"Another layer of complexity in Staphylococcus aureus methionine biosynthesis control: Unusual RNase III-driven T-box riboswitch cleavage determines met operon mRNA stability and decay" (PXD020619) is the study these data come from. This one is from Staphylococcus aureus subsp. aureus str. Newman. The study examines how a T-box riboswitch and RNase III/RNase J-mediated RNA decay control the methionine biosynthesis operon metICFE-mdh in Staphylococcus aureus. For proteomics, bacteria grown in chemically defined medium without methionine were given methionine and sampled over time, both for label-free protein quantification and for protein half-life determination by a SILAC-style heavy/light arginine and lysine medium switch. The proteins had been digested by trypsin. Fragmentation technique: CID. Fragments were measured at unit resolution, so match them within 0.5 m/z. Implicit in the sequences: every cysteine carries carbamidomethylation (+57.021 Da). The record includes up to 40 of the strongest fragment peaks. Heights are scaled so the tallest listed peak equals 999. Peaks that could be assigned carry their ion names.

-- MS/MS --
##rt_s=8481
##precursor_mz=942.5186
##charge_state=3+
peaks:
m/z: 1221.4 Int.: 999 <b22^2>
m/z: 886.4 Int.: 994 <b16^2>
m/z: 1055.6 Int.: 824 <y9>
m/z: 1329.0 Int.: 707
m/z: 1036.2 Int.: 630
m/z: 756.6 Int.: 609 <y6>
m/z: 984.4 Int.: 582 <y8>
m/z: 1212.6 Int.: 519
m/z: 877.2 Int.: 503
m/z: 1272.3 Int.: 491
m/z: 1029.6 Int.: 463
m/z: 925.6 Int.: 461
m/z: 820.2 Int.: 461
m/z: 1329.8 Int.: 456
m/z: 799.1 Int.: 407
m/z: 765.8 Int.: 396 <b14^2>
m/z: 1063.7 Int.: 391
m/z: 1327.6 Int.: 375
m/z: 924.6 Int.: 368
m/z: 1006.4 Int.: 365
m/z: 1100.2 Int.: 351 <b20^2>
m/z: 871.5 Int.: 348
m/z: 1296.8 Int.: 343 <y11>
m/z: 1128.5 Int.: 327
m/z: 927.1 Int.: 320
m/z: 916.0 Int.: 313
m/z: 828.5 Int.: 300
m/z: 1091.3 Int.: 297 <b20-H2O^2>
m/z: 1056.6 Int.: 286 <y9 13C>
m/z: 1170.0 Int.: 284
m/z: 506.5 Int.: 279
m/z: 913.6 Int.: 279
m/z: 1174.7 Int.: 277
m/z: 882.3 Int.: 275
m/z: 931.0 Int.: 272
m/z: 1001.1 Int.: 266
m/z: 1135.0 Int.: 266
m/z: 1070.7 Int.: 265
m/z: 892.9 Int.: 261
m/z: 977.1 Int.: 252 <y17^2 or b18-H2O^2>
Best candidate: GLNIELK(+8)PLELTEAQLAEVEELTEK(+8)
Posterior probability: 0.90
Competing matches: none found
Elemental formula: C112[13C]12H209N25[15N]4O44 | Calculated monoisotopic mass: 2824.5292 Da | Error: +1.7 ppm | Explained intensity: 35% | Bond coverage: 6 of 24 | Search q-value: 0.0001 | Neutral mass: 2824.534 Da